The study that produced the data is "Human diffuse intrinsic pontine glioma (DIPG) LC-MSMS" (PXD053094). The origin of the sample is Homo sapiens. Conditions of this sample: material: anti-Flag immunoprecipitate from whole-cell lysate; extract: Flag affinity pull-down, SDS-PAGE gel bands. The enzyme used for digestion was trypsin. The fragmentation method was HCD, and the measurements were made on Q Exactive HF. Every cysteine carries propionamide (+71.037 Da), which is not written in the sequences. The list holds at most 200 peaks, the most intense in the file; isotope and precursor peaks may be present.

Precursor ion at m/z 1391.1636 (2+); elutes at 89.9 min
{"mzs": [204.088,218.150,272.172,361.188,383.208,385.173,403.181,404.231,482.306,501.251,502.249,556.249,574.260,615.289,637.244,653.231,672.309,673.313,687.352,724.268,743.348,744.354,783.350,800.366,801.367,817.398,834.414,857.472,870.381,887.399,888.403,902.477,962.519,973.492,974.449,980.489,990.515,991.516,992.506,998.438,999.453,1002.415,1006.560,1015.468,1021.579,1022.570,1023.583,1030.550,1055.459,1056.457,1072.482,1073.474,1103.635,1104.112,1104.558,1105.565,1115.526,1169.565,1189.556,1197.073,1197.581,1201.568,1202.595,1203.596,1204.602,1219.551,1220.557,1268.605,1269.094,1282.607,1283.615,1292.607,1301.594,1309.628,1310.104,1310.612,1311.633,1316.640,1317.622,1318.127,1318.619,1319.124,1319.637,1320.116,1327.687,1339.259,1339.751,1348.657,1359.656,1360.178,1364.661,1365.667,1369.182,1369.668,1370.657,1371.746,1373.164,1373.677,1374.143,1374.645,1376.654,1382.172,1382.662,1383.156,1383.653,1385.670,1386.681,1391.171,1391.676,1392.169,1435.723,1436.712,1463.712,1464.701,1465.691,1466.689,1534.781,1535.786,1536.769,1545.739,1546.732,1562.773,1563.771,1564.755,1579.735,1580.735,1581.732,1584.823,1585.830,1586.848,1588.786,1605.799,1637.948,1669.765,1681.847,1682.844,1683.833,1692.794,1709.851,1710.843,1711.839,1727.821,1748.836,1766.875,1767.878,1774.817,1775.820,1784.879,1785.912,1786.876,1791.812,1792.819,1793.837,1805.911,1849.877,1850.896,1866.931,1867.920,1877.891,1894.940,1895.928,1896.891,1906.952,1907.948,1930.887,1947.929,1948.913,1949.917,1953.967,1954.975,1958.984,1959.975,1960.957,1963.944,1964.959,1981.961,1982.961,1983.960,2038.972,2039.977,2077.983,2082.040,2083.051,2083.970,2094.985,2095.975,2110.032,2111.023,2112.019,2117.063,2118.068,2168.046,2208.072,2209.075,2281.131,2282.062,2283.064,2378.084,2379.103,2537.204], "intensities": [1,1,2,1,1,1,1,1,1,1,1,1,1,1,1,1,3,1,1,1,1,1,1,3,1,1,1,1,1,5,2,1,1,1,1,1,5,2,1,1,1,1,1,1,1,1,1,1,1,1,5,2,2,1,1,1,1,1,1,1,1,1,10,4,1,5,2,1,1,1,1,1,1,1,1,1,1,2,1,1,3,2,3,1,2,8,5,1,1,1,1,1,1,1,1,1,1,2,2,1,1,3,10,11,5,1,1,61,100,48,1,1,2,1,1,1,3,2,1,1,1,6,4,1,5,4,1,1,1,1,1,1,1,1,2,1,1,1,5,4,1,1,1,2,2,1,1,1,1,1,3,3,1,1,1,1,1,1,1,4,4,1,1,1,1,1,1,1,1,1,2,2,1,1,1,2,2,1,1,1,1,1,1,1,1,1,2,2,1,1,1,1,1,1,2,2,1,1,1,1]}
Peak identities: 218.150 y2 | 404.231 y3 | 501.251 y4 | 615.289 y5 | 672.309 y6 | 743.348 y7 | 800.366 y8 | 887.399 y9 | 1015.468 y10 | 1072.482 y11 | 1219.551 y12 | 1318.619 y13 | 1579.735 y15 | 1791.812 y17 | 1947.929 y18 | 974.449 y18^2 | 2094.985 y19 | 2208.072 y20 | 1197.073 y22^2 | 574.260 b6 | 687.352 b7 | 834.414 b8 | 990.515 b9 | 1202.595 b11 | 1316.640 b12 | 1463.712 b13 | 1562.773 b14 | 1709.851 b15 | 1766.875 b16 | 1894.940 b17 | 1981.961 b18 | 2038.972 b19 | 2110.032 b20 | 2378.084 b23 | 1189.556 b23^2 | 1282.607 b24^2 | 783.350 y8-17 | 870.381 y9-17 | 998.438 y10-17 | 1055.459 y11-17 | 1301.594 y13-17 | 1930.887 y18-17 | 2077.983 y19-17 | 556.249 b6-18 | 817.398 b8-17 | 973.492 b9-17 | 1545.739 b14-17 | 1692.794 b15-17 | 1748.836 b16-18 | 1877.891 b17-17 | 1963.944 b18-18 | 1964.959 b18-17 | 962.519 a9 | 1435.723 a13 | 1534.781 a14 | 1681.847 a15 | 1866.931 a17 | 1953.967 a18 | 1382.172 prec-18^2 | 1382.662 prec-17^2 | 1391.171 prec^2 | 361.188 internal NFV | 673.313 y6 M+1 | 744.354 y7 M+1 | 801.367 y8 M+1 | 888.403 y9 M+1 | 991.516 b9 M+1 | 1056.457 y11-17 M+1 | 1197.581 y22^2 M+1 | 1203.596 b11 M+1 | 1204.602 b11 M+2 | 1220.557 y12 M+1 | 1383.156 prec-17^2 M+1 | 1383.653 prec-17^2 M+2 | 1391.676 prec^2 M+1 | 1392.169 prec^2 M+2 | 1535.786 a14 M+1 | 1546.732 b14-17 M+1 | 1563.771 b14 M+1 | 1580.735 y15 M+1 | 1581.732 y15 M+2 | 1682.844 a15 M+1 | 1683.833 a15 M+2 | 1710.843 b15 M+1 | 1711.839 b15 M+2 | 1767.878 b16 M+1 | 1792.819 y17 M+1 | 1793.837 y17 M+2 | 1867.920 a17 M+1 | 1895.928 b17 M+1 | 1954.975 a18 M+1 | 1982.961 b18 M+1 | 1983.960 b18 M+2 | 2039.977 b19 M+1 | 2095.975 y19 M+1 | 2111.023 b20 M+1 | 2112.019 b20 M+2 | 2209.075 y20 M+1 | 2379.103 b23 M+1
Leading candidate: SGPFGQIFRPDNFVFGQSGAGNN(-17.03)WAK (60%); SGPFGQIFRPDNFVFGQSGAGN(-17.03)NWAK (15%)
These differ only in where the modification sits.
Observed mass: 2780.313 Da